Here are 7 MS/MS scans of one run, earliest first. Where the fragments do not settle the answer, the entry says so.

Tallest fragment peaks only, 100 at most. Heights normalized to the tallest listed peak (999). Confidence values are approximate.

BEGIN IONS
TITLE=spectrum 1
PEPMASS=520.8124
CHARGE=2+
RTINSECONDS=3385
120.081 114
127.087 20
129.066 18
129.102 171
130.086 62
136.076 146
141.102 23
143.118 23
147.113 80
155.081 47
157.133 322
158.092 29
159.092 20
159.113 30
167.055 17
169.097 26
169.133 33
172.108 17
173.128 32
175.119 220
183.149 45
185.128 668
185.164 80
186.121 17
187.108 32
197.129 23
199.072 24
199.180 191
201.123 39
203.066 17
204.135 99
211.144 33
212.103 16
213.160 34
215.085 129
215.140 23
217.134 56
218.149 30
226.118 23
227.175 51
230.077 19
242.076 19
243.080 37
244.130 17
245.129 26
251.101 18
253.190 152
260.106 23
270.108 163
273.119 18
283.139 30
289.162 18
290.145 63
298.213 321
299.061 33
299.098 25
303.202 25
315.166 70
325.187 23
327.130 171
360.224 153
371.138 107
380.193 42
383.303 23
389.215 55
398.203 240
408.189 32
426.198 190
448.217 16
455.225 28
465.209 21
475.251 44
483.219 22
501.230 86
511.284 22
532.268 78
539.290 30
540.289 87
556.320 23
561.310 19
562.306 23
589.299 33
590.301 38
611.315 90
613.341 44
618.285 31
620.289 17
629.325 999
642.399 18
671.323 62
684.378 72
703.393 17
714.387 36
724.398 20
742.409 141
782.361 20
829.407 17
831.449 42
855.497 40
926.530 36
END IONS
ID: IAIIPGDGVGK isolated at M+1 - confident
Monoisotopic mass: 1038.6073 Da
Share of listed intensity explained: 59%
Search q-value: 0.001
Peaks accounted for: internal-PG-CO = 127.087; y1-H2O = 129.102; y1-NH3 = 130.086; y1 = 147.113; internal-PG = 155.081; a2 = 157.133; internal-IP-CO = 183.149; b2 = 185.128; y2-NH3 = 187.108; internal-II-CO = 199.180; y2 = 204.135; internal-IP = 211.144; internal-II = 227.175; internal-GDG = 230.077; internal-PGD = 270.108; b3 = 298.213; y3 = 303.202; y7²⁺ = 315.166; internal-PGDG = 327.130; y4 = 360.224; internal-PGDGV = 426.198; y5 = 475.251; internal-PGDGVG = 483.219; y6 = 532.268; y7-H2O = 611.315; y7 = 629.325; y8-H2O = 724.398; y8 = 742.409; y9 = 855.497; y10 = 926.530

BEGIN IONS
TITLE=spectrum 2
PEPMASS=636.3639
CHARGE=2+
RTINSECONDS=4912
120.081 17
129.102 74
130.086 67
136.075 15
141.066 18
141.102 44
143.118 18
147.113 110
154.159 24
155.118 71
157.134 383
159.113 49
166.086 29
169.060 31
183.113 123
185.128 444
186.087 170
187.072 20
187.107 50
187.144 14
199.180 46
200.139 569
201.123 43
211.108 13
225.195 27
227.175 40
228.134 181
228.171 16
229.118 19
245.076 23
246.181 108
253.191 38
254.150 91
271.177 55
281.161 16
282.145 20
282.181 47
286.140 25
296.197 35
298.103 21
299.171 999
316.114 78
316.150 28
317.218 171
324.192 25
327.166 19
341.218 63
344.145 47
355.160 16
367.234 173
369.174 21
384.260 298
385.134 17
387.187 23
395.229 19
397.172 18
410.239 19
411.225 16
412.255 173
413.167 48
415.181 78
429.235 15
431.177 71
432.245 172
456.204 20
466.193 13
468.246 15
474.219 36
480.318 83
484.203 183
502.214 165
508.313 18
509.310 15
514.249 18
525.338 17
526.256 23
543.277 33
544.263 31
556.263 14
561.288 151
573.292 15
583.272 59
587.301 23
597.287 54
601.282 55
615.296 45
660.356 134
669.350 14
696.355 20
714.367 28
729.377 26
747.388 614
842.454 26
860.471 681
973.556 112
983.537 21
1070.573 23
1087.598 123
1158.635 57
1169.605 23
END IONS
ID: LANIISVEDAVK - leaning
Peaks accounted for: y1-H2O = 129.102; y1-NH3 = 130.086; y1 = 147.113; a2 = 157.134; internal-SV-CO = 159.113; internal-IS-H2O = 183.113; b2 = 185.128; internal-AN = 186.087; internal-DA = 187.072; internal-SV = 187.107; internal-II-CO = 199.180; internal-NI-CO = 200.139; internal-IS = 201.123; internal-VE-H2O = 211.108; internal-II = 227.175; internal-NI = 228.134; y2-H2O = 228.171; internal-VE = 229.118; internal-ED = 245.076; y2 = 246.181; a3 = 271.177; b3-H2O = 281.161; b3-NH3 = 282.145; internal-DAV = 286.140; internal-EDA-H2O = 298.103; b3 = 299.171; internal-EDA = 316.114; internal-SVE = 316.150; y3 = 317.218; internal-NII = 341.218; internal-VED = 344.145; a4 = 384.260; b4-NH3 = 395.229; b4 = 412.255; internal-VEDA = 415.181; internal-ISVE = 429.235; internal-SVED = 431.177; y4 = 432.245; b5-NH3 = 508.313; b5 = 525.338; y5-H2O = 543.277; y5-NH3 = 544.263; y5 = 561.288; y6 = 660.356; y7-H2O = 729.377; y7 = 747.388; y8-H2O = 842.454; y8 = 860.471; y9 = 973.556; y10-NH3 = 1070.573; y10 = 1087.598; y11 = 1158.635

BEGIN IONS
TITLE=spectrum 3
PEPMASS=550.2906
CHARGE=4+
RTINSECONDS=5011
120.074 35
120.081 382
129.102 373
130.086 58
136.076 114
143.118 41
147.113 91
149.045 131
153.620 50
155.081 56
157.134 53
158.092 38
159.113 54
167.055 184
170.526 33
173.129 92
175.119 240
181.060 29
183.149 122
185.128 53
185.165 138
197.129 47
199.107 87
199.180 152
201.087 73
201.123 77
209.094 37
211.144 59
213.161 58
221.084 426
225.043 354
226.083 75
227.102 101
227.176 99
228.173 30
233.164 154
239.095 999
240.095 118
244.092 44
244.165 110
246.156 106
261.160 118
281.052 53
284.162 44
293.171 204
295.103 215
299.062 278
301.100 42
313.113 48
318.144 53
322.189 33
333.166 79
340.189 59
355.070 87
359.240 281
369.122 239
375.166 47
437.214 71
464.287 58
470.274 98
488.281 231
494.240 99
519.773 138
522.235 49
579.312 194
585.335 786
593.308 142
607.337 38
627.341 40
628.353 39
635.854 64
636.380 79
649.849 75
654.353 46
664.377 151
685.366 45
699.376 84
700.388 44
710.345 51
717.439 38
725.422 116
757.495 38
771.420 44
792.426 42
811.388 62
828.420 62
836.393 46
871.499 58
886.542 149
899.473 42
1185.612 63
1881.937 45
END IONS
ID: KVDAIHPGYGFLAENPELAR isolated at M+1 - confident
Monoisotopic mass: 2196.1328 Da
Share of listed intensity explained: 36%
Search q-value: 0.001
Peaks accounted for: imm(F) = 120.081; imm(Y) = 136.076; y1-NH3 = 158.092; y1 = 175.119; b4-NH3²⁺ = 199.107; b2-NH3 = 211.144; b2 = 228.173; y2 = 246.156; y5-H2O²⁺ = 284.162; y5²⁺ = 293.171; internal-PGY = 318.144; internal-AIH = 322.189; internal-PEL = 340.189; y3 = 359.240; internal-PGYG = 375.166; internal-DAIH = 437.214; y4-H2O = 470.274; y4 = 488.281; b10²⁺ = 519.773; internal-PGYGF = 522.235; y5 = 585.335; b11²⁺ = 593.308; a6 = 636.380; b12²⁺ = 649.849; b6 = 664.377; b13²⁺ = 685.366; y6 = 699.376; y13-NH3²⁺ = 710.345; y7-NH3 = 811.388; y7 = 828.420; b11 = 1185.612

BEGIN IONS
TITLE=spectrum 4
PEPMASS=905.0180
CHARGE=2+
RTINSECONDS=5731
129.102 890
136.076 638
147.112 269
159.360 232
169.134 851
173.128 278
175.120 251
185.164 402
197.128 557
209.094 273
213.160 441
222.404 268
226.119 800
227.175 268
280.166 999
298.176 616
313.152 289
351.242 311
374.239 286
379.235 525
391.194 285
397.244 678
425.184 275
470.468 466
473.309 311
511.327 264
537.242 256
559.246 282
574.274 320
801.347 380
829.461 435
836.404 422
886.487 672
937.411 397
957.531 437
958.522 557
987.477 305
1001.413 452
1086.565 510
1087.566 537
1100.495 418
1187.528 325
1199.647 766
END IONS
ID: VIPVTVIEAGPC(cam)VVVQK isolated at M+1 - confident
Monoisotopic mass: 1807.0277 Da
Share of listed intensity explained: 47%
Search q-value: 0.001
Peaks accounted for: y1-H2O = 129.102; y1 = 147.112; a2 = 185.164; b2 = 213.160; internal-AGP = 226.119; internal-PVT-H2O = 280.166; internal-PVT = 298.176; y3 = 374.239; internal-PVTV = 397.244; y4 = 473.309; y7 = 829.461; y8 = 886.487; y9 = 957.531; y10 = 1086.565; y10+i = 1087.566; y11 = 1199.647

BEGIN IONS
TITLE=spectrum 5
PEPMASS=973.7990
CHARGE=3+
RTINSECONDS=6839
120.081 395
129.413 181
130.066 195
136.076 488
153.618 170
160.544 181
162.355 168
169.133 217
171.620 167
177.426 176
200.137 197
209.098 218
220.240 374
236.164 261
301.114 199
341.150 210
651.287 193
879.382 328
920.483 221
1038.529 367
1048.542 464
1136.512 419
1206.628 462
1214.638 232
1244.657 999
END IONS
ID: HADNNVDLQEFM(ox)IMPVGAPSFTEALR isolated at M+1 - doubtful or HADNNVDLQEFMIM(ox)PVGAPSFTEALR isolated at M+1 - doubtful
The site of the modification is ambiguous.
Peaks accounted for (best match): imm(F) = 120.081; internal-ADN = 301.114; b6 = 651.287; b8 = 879.382; y8 = 920.483; y10 = 1048.542; b10 = 1136.512; y12 = 1244.657

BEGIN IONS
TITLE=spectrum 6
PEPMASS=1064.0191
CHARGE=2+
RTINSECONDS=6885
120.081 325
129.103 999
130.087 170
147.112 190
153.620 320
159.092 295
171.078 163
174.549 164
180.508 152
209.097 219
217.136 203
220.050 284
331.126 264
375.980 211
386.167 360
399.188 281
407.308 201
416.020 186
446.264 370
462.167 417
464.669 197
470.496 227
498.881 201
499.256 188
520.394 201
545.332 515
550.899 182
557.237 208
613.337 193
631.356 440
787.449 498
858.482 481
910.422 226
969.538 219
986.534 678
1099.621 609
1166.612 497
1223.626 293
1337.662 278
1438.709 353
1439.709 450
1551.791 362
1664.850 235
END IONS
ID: GASDMILTDDNFSTIVEAVK isolated at M+1 - fairly confident
Monoisotopic mass: 2125.0249 Da
Share of listed intensity explained: 36%
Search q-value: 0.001
Peaks accounted for: imm(F) = 120.081; y1-H2O = 129.103; y1-NH3 = 130.087; y1 = 147.112; b4 = 331.126; y4 = 446.264; b5 = 462.167; y5 = 545.332; b6-H2O = 557.237; y12 = 1337.662; y13 = 1438.709; y13+i = 1439.709; y14 = 1551.791

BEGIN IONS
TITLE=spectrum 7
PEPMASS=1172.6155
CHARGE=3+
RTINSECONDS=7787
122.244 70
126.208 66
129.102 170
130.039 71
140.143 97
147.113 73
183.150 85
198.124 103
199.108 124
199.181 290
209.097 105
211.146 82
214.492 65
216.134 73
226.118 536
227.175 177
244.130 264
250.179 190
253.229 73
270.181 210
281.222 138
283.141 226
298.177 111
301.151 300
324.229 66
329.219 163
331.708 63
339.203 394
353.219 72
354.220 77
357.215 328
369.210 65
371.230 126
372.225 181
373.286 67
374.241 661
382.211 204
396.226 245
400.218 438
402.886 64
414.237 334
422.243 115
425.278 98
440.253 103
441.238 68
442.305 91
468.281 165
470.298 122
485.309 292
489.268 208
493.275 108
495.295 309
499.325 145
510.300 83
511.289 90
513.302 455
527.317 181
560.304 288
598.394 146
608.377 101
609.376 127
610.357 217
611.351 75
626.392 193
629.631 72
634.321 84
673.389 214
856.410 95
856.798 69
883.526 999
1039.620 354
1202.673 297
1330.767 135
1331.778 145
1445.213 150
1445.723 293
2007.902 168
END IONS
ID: IISGVGVPQLTAVMDC(cam)VEEADKYGVPIIADGGIK isolated at M+1 - fairly confident
Monoisotopic mass: 3513.8099 Da
Share of listed intensity explained: 61%
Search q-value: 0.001
Peaks accounted for: y1-H2O = 129.102; y1 = 147.113; a2 = 199.181; internal-SGV-H2O = 226.118; b2 = 227.175; internal-SGV = 244.130; internal-SGVG = 301.151; internal-PII = 324.229; internal-PQL = 339.203; b4-H2O = 353.219; y4-NH3 = 357.215; b4 = 371.230; y4 = 374.241; internal-GVPQ = 382.211; internal-QLTA = 414.237; internal-PQLT = 440.253; a5 = 442.305; b5 = 470.298; y5 = 489.268; a6 = 499.325; internal-PQLTA = 511.289; b6 = 527.317; y6 = 560.304; a7 = 598.394; b7-H2O = 608.377; b7-H2O+i = 609.376; internal-PQLTAV = 610.357; b7 = 626.392; y7 = 673.389; y9 = 883.526; y11 = 1039.620; y12 = 1202.673; y13 = 1330.767; y13+i = 1331.778; y27²⁺ = 1445.213; y27²⁺+i = 1445.723

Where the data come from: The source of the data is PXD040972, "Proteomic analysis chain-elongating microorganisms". A chain-elongating enrichment culture dominated by Clostridium kluyveri was grown in batch bioreactors with ethanol as the only substrate (or with added acetate or butyrate) to test whether the catabolic stoichiometry shifts, for example to direct ethanol-to-hexanoate conversion. Whole-cell shotgun proteomics compared biomass from the inoculum with samples taken at the start of later metabolic phases of the ethanol-only batch, each injected in technical replicate. Experimental condition: organism: Clostridium kluyveri-dominated enrichment culture; material: cell pellet; medium: mineral medium. Digestion: trypsin. Setup: Q Exactive, HCD.